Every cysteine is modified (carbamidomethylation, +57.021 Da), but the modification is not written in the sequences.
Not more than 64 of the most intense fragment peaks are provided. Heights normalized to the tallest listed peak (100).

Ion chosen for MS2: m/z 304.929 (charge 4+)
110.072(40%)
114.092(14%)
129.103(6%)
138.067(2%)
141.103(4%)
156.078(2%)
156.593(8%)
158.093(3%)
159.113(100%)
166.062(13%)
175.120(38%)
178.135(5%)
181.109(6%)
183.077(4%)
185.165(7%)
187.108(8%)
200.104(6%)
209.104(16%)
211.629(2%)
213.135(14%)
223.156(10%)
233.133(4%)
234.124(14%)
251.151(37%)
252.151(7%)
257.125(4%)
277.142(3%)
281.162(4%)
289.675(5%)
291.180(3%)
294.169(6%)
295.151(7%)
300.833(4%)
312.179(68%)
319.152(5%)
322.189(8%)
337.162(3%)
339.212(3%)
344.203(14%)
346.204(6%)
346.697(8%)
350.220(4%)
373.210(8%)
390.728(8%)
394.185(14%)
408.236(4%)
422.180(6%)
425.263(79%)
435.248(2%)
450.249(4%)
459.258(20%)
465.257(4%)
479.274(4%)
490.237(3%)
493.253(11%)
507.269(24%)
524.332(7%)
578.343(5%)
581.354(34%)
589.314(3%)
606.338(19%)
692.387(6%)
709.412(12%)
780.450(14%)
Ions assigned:
175.120: y1
312.179: y2
156.593: y2^2
425.263: y3
213.135: y3^2
524.332: y4
581.354: y5
291.180: y5^2
709.412: y6
780.450: y7
390.728: y7^2
459.258: y8^2
344.203: y9^3
187.108: b2
158.093: y1-17
294.169: y2-18
295.151: y2-17
408.236: y3-17
692.387: y6-17
346.697: y6-17^2
159.113: a2
181.109: internal HA-28
200.104: internal AQ
209.104: internal HA
223.156: internal LH-28
251.151: internal LH
257.125: internal AQG
322.189: internal LHA
337.162: internal HAQ
350.220: internal VLH
394.185: internal HAQG
450.249: internal LHAQ
110.072: Imm-H
Call: SVLHAQGVIHR
ID confidence: near certain, 99%
Modified residues: none
Calculated monoisotopic mass: 1215.6836 Da
Explained intensity: 75%
From protein: Serine/threonine-protein kinase PAK 4 (PAK4, O96013)
Location: 429-439

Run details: The sample is from Homo sapiens. The data were collected using HCD fragmentation.